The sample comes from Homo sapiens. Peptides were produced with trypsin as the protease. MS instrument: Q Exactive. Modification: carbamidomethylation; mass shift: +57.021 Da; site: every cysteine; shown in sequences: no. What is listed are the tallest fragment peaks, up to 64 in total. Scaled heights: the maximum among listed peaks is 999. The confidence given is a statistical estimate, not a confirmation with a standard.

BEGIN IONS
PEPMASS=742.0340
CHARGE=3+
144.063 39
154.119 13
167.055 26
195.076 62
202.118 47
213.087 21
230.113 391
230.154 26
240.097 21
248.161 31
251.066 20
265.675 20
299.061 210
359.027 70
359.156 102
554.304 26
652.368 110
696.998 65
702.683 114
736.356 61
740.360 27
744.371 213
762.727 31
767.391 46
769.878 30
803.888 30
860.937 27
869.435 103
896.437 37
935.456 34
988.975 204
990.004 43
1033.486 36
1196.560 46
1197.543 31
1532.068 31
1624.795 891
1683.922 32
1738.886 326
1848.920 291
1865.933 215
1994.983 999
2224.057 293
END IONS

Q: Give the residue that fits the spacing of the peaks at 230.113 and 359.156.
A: The residue matching the gap of 129.043 is glutamate (E), residue mass 129.043.

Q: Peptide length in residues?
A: Its length is 18 residues.

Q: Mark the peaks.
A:
ion	m/z
y2 +TK	248.16
y5 +FEK	652.37
y6 +D	767.39
y7 +E	896.44
y8 +H	1033.49
y9 +Y	1196.56
y13	1624.80
y14^2 +I	869.44
y15 +Q	1865.93
y16 +E	1994.98
b2 +TQ	230.11
b3 +E	359.16
b16^2	988.98
y2-H2O	230.15
y13-H2O^2	803.89
y14-NH3^2	860.94
y15-NH3	1848.92
b2-NH3	213.09
a2	202.12
precursor-NH3^3	736.36

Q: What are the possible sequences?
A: TQEQISNVKYHEDFEKTK (prob. 0.99)

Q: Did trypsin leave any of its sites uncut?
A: The count is 2, after K9 and K16.

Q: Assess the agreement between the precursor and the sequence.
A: Calculated m/z: 742.0342; error: -0.3 ppm.

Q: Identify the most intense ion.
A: The peak at m/z 1994.983 is assigned to y16, which represents the last 16 residues (EQISNVKYHEDFEKTK), charge 1+.